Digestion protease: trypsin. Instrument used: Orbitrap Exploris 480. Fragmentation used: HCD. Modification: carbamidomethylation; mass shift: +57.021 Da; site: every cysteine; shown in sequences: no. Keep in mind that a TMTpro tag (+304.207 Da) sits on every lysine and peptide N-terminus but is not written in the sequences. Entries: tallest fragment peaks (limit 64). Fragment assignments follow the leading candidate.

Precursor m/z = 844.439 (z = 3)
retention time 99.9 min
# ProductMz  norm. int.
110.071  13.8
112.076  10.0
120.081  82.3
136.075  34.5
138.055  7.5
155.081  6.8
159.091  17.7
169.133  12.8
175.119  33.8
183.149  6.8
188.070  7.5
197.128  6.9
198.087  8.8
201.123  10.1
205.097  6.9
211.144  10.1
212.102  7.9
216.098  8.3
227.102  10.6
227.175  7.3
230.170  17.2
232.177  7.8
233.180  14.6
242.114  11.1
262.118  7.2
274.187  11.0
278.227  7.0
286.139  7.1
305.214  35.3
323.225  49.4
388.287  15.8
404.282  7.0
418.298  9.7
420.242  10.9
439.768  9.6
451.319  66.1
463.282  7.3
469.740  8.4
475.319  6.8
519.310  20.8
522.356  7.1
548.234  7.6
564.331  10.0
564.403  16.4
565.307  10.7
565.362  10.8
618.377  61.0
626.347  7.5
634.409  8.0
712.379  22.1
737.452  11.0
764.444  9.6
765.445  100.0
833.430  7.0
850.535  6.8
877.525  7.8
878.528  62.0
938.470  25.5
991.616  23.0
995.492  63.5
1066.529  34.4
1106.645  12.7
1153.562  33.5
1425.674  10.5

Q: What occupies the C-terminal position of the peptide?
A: Arginine (R)

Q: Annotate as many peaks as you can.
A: {"175.119": "y1", "274.187": "y2", "565.307": "y4", "712.379": "y5", "938.470": "y7", "469.740": "y7++", "995.492": "y8", "1066.529": "y9", "1153.562": "y10", "1425.674": "y13", "420.242": "b1", "519.310": "b2", "618.377": "b3", "765.445": "b4", "878.528": "b5", "991.616": "b6", "1106.645": "b7", "737.452": "a4", "850.535": "a5", "155.081": "int. GP", "198.087": "int. SQ-H2O", "216.098": "int. SQ", "227.102": "int. PE", "227.175": "int. LI", "286.139": "int. IDG", "120.081": "immonium F", "136.075": "immonium Y", "305.214": "cleaved tag"}

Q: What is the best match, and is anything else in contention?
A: DVVFLIDGSQSAGPEFQYVR
Estimated confidence: 99%
Also possible: none close

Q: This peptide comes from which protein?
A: Collagen alpha-3(VI) chain (COL6A3, P12111), residues 1233 to 1252.